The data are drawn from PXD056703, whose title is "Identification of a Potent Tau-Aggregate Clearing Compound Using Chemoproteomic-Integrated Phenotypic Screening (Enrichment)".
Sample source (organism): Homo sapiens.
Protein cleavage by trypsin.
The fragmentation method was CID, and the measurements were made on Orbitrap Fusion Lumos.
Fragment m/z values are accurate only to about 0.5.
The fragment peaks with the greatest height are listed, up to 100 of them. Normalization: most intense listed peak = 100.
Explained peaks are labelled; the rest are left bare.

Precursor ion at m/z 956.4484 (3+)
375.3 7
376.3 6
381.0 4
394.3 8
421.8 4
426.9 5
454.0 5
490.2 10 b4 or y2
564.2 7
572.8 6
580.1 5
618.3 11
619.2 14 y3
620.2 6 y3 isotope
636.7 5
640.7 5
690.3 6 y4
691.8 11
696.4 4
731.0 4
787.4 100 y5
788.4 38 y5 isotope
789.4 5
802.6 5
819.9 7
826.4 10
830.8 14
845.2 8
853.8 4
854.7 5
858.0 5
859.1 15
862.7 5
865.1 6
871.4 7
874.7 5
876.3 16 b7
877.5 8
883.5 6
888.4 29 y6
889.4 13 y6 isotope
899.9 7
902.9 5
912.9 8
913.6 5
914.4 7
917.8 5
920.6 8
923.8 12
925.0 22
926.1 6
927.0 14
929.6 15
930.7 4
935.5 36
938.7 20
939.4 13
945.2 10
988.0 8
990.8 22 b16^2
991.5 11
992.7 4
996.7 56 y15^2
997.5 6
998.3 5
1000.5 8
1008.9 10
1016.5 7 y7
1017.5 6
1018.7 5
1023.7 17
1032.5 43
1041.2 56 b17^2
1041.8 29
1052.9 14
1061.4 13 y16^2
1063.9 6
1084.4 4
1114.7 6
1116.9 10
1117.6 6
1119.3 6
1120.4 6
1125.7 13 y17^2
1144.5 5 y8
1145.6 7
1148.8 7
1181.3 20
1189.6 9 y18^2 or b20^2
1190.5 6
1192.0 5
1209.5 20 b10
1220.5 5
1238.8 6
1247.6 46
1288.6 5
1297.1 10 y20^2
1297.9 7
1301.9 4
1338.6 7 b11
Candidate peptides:
* M(+15.99)QVDQEEPHVEEQQQQTPAENK(+229.16) [0.99]
PTMs: oxidation on M1 and a TMT 6/10/11-plex tag on K22 | Precursor mass error: -0.3 ppm | Intensity explained: 38% | Bonds covered: 12 of 21 | Source protein: Heat shock 70 kDa protein 4 (HSPA4, P34932) | Position in protein: 522-543 | Measured neutral mass: 2866.323 Da | Residues the ladder does not order: M1-Q2, V3-Q5, P8-V10, E12-Q14, E20-K22